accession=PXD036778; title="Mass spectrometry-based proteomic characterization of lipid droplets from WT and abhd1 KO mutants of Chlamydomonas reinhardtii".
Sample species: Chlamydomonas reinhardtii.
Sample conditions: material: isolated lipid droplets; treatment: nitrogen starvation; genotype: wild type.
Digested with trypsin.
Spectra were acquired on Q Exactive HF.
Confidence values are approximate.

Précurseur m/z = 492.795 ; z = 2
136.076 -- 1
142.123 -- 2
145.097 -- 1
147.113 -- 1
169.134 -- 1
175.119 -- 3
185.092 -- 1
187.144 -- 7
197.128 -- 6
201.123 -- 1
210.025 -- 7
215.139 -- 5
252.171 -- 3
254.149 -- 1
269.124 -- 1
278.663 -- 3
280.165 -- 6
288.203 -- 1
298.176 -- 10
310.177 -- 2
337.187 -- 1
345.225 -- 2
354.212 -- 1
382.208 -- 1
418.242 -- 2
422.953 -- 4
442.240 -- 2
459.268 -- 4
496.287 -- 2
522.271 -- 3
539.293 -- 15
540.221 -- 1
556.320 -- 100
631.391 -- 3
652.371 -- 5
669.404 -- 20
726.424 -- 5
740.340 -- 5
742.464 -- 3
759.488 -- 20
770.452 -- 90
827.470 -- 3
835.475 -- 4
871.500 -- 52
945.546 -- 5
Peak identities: 175.119: y1 +R; 288.203: y2 +L; 345.225: y3 +G; 459.268: y4 +N; 556.320: y5 +P; 278.663: y5^2+; 669.404: y6 +L; 770.452: y7 +T; 871.500: y8 +T; 215.139: b2 +IT; 442.240: y4-NH3; 539.293: y5-NH3; 197.128: b2-H2O; 298.176: b3-H2O; 187.144: a2; 269.124: int PNG; 382.208: int LPNG
Possible sequences: {"ITTLPNGLR": "99%"}
Modified residues: none
Chemical formula: C43H77N13O13
Source protein: mitochondrial processing peptidase (CHLRE_12g523850v5, A8J5P7)
Protein positions: 61-69
Protein's organism: Chlamydomonas reinhardtii
Neutral mass: 983.575 Da